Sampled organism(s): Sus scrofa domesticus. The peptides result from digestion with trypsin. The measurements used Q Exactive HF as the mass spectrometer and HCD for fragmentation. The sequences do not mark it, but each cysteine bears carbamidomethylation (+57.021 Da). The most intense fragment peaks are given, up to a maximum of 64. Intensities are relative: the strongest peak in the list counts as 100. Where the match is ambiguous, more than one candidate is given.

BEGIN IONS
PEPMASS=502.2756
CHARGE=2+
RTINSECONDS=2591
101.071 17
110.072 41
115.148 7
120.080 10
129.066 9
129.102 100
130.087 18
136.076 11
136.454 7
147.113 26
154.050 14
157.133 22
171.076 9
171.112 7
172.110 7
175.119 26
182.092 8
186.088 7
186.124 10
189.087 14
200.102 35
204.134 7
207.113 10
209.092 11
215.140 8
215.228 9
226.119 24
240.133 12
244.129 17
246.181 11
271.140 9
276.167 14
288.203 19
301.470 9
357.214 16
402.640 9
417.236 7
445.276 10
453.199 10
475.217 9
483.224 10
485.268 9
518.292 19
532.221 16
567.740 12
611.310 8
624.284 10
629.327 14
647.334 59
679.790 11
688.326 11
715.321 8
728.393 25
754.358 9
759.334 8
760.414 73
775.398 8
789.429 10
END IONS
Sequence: DKIETELR
Match confidence: moderate, 80%
Precursor neutral mass: 1002.537 Da
Peak identities:
175.12 y1
226.12 b2-H2O
244.13 b2
288.20 y2
357.21 b3
518.29 y4
629.33 y5-H2O
647.33 y5
760.41 y6